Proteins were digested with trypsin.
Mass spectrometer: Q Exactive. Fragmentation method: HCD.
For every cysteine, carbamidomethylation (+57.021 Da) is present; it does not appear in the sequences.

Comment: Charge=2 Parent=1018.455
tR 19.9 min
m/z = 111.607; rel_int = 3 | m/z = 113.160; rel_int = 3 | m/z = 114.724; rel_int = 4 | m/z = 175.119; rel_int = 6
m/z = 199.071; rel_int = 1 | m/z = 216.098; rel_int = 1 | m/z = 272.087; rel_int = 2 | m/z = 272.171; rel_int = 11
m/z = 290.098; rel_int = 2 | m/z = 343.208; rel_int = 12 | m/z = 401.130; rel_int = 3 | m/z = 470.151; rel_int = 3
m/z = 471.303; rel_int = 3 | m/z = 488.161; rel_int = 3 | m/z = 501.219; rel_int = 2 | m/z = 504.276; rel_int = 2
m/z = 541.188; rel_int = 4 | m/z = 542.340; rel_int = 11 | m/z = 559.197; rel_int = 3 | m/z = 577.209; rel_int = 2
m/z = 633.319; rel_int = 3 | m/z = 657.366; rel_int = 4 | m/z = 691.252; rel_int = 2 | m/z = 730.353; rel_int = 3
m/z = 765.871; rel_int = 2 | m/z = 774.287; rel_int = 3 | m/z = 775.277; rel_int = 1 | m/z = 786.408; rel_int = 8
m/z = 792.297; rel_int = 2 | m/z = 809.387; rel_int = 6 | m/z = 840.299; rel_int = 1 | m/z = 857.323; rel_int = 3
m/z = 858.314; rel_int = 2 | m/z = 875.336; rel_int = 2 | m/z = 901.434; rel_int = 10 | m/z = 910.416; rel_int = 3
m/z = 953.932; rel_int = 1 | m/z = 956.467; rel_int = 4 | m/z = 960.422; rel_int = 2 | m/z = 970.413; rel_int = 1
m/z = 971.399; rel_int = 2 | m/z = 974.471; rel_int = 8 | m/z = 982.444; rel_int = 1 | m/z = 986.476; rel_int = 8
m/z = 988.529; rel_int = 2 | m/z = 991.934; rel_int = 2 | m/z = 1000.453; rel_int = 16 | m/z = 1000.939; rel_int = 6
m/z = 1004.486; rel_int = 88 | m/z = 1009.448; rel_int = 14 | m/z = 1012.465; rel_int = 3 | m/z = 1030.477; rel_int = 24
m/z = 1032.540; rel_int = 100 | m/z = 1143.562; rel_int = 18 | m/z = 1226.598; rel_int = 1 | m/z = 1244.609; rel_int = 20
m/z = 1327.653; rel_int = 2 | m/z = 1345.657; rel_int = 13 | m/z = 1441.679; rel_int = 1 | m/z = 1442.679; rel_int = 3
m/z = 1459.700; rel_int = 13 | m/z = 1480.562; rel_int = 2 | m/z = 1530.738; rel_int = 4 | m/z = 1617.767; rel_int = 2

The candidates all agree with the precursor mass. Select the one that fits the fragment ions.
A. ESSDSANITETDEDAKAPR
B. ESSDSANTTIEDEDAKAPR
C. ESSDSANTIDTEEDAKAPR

The answer is ESSDSANTTIEDEDAKAPR, option B. In terms of matched b and y ions, the counts are 19 for A, 23 for B and 20 for C.

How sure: 99%
Ion assignments: y1 (175.119), b2-18 (199.071), internal NT (216.098), internal SSD-18 (272.087), y2 (272.171), internal SSD (290.098), y3 (343.208), b4-18 (401.130), y4 (471.303), b5-18 (488.161), y5 (542.340), b6-18 (559.197), b6 (577.209), y6 (657.366), b7 (691.252), y13^2 (730.353), y14^2 (765.871), b8-18 (774.287), b8-17 (775.277), y7 (786.408), b8 (792.297), y15^2 (809.387), b9-18 (875.336), y8 (901.434), y17^2 (910.416), y18^2 (953.932), p-18^2 (1009.448), y9-18 (1012.465), y9 (1030.477), y10 (1143.562), y11-18 (1226.598), y11 (1244.609), y12-18 (1327.653), y12 (1345.657), y13-18 (1441.679), y13-17 (1442.679), y13 (1459.700), y14 (1530.738), y15 (1617.767)